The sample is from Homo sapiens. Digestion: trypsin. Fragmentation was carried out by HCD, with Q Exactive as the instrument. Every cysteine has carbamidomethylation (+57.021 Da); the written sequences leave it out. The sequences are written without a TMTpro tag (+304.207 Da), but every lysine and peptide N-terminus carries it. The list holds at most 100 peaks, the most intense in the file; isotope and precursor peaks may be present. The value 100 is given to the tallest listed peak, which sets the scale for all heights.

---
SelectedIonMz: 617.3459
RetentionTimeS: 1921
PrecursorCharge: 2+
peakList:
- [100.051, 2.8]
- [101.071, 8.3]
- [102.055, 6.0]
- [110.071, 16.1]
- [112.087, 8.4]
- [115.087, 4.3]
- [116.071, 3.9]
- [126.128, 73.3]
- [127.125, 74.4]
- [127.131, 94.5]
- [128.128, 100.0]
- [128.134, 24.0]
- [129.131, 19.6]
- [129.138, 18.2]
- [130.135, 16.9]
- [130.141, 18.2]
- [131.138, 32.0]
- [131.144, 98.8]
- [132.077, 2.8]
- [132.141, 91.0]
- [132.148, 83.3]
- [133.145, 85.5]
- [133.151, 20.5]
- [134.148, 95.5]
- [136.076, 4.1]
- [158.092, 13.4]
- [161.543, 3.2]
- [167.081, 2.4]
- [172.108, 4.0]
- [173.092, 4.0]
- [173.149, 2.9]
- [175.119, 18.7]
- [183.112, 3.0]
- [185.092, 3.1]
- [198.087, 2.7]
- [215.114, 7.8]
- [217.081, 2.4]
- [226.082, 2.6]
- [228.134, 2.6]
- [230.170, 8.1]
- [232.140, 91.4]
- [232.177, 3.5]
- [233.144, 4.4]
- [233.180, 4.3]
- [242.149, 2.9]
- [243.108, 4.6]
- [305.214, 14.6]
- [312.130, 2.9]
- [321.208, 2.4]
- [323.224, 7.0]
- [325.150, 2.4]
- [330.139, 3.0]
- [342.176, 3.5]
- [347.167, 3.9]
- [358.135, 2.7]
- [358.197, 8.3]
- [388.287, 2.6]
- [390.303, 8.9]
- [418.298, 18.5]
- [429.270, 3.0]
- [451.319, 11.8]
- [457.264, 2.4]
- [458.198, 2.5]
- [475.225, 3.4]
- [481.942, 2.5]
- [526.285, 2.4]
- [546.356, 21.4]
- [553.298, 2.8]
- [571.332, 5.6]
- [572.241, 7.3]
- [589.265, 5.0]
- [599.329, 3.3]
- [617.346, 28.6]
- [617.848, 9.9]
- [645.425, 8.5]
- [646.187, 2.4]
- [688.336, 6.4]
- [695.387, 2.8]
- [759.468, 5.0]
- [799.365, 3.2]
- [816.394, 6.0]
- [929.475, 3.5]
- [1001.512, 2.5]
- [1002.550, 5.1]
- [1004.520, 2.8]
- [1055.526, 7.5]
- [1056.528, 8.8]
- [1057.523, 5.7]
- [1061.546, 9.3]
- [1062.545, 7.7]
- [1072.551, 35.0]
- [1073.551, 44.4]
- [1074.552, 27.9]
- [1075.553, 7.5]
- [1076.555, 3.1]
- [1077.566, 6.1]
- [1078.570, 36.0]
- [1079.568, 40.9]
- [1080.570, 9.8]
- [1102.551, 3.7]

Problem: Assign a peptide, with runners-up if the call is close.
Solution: {"LQVNQDGR": "almost certain, 99%"}

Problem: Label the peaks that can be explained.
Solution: immonium Q at 101.07; immonium R-NH3 at 112.09; reporter at 126.13; reporter at 127.13; reporter at 127.13; reporter at 128.13; reporter at 128.13; reporter at 129.13; reporter at 129.14; reporter at 130.14; reporter at 130.14; reporter at 131.14; reporter at 131.14; reporter at 132.14; reporter at 132.15; reporter at 133.15; reporter at 133.15; reporter at 134.15; y1-NH3 at 158.09; y1 at 175.12; y2-NH3 at 215.11; y2 at 232.14; y2 M+1 at 233.14; whole tag at 305.21; y3-NH3 at 330.14; internal-QVN at 342.18; y3 at 347.17; internal-NQD at 358.14; a1 at 390.30; b1 at 418.30; y4-NH3 at 458.20; y4 at 475.23; b2 at 546.36; y5-NH3 at 572.24; y5 at 589.27; prec^2+ at 617.35; prec^2+ M+1 at 617.85; b3 at 645.43; y6 at 688.34; b4 at 759.47; y7-NH3 at 799.37; y7 at 816.39; b6 at 1002.55

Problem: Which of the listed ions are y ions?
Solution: y1, y2, y3, y4, y5, y6 and y7.